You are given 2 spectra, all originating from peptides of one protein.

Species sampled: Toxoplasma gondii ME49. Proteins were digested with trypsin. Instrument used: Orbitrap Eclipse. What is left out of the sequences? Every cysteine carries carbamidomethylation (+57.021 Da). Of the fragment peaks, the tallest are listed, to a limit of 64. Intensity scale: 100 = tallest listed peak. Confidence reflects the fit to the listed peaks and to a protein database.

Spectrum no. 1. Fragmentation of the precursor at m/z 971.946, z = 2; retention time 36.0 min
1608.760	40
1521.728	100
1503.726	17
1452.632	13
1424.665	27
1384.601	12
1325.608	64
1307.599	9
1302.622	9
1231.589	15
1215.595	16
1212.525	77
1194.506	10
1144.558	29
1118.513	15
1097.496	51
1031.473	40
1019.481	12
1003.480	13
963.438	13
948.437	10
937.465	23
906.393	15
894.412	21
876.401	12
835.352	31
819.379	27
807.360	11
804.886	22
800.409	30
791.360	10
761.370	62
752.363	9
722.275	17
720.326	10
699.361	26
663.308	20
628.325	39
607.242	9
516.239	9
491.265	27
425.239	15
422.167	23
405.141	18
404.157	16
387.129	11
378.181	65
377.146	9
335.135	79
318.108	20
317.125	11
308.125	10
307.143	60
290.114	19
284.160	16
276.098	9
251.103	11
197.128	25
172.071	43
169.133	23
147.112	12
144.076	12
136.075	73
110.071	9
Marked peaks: 147.112 -> y1, 307.143 -> y2, 378.181 -> y3, 491.265 -> y4, 628.325 -> y5, 699.361 -> y6, 800.409 -> y7, 937.465 -> y8, 1097.496 -> y9, 1212.525 -> y10, 1325.608 -> y11, 663.308 -> y11 2+, 1424.665 -> y12, 1521.728 -> y13, 761.370 -> y13 2+, 1608.760 -> y14, 804.886 -> y14 2+, 172.071 -> b2, 335.135 -> b3, 422.167 -> b4, 1452.632 -> b13, 290.114 -> y2-NH3, 1194.506 -> y10-H2O, 1307.599 -> y11-H2O, 1503.726 -> y13-H2O, 752.363 -> y13-H2O 2+, 317.125 -> b3-H2O, 318.108 -> b3-NH3, 404.157 -> b4-H2O, 405.141 -> b4-NH3, 144.076 -> a2, 963.438 -> precursor-NH3 2+, 169.133 -> int. PV-CO, 197.128 -> int. PV, 251.103 -> int. YS, 284.160 -> int. SPV, 308.125 -> int. GYS, 425.239 -> int. PVID, 110.071 -> immonium H, 136.075 -> immonium Y
Best candidate: NGYSPVIDCHTAHIACK
ID confidence: firm

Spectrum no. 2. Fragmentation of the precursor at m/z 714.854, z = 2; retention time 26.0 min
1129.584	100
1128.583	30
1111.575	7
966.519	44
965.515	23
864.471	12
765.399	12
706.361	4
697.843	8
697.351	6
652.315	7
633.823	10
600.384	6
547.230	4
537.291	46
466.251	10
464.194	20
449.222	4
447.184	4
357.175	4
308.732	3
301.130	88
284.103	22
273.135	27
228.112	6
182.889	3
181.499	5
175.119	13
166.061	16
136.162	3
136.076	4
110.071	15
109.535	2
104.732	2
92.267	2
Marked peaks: 175.119 -> y1, 466.251 -> y4, 537.291 -> y5, 652.315 -> y6, 765.399 -> y7, 864.471 -> y8, 965.515 -> y9, 1128.583 -> y10, 301.130 -> b2, 464.194 -> b3, 449.222 -> y4-NH3, 547.230 -> b4-H2O, 273.135 -> a2, 110.071 -> immonium H, 136.076 -> immonium Y
Best candidate: YHYTVIDAPGHR
ID confidence: firm

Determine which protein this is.
Elongation factor 1-alpha (TGME49_286420, A0A125YKL3).

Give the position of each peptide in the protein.
YHYTVIDAPGHR (85-96), NGYSPVIDCHTAHIACK (341-357).

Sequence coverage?
That is 29 of 448 residues, so 6%.